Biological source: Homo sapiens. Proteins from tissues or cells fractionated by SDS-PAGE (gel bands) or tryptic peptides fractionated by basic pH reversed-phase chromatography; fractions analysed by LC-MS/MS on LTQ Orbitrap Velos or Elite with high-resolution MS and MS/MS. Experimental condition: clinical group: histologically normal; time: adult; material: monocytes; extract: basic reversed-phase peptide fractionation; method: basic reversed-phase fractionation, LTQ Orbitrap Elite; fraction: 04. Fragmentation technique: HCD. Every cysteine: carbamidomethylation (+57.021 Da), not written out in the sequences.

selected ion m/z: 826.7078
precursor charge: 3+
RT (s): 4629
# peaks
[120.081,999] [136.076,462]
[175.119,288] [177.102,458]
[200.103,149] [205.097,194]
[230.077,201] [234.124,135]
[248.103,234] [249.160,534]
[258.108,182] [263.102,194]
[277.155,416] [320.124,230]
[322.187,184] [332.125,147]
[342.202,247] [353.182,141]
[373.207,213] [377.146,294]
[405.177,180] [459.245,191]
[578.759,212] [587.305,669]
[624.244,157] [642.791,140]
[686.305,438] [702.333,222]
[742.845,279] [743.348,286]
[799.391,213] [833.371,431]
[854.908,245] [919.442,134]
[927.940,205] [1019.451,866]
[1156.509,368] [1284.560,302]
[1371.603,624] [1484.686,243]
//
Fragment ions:
120.081,imm(F)
175.119,y1
230.077,int DN
248.103,b2
258.108,int EQ
263.102,int FD
322.187,y2
377.146,int FDN
405.177,int FEQ
459.245,y3
578.759,y8 2+
587.305,y4
624.244,b5
642.791,y10 2+
686.305,y11 2+
702.333,y5
742.845,y12 2+
743.348,y12 2+ M+1
799.391,y13 2+
833.371,y6
854.908,y14-NH3 2+
927.940,y15 2+
1019.451,y7
1156.509,y8
1284.560,y10
1371.603,y11
1484.686,y12
Top candidate: (+43.01)-GFDNFEQLLSGAHWMDQHFR [confident, 99%]
Modified residues: carbamylation on the N-terminus | Calculated mass: 2477.0971 Da | Precursor error: +1.8 ppm | Intensity explained: 72% | Protein: Glucose-6-phosphate isomerase (GPI, P06744) | Location: 289-308 | Taxon: Homo sapiens | Order not shown by the fragments: G1-F2, D3-F5, E6-Q7, G11-A12